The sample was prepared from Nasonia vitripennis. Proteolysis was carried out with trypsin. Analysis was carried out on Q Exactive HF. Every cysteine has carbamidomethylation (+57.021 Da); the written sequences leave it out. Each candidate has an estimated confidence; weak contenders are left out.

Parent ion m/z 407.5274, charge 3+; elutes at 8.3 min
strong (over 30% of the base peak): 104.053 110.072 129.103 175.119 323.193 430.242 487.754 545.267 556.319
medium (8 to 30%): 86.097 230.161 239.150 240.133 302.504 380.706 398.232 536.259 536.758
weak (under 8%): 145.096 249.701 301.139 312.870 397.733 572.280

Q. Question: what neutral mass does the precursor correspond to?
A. Mass (neutral) 1219.560 Da, computed as (m/z − 1.00728) × 3.

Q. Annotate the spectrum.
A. 175.119 y1 | 230.161 y3²⁺ | 323.193 y5²⁺ | 380.706 y6²⁺ | 430.242 y7²⁺ | 487.754 y8²⁺ | 545.267 y9²⁺ | 536.259 y9-H2O²⁺ | 536.758 y9-NH3²⁺ | 104.053 imm M

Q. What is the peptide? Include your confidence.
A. MDDVDADRKR
P(correct): 99%
Could also be: n/a

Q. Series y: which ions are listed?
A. y1, y3, y5, y6, y7, y8 and y9.

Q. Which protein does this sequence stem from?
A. Metastasis-associated protein MTA3 (A0A7M7H3X0), residues 567 to 576; it is shared, with other genes numbering 1.

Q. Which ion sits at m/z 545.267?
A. The peak at m/z 545.267 comes from y9²⁺, that is, the last 9 residues (DDVDADRKR), charge 2+.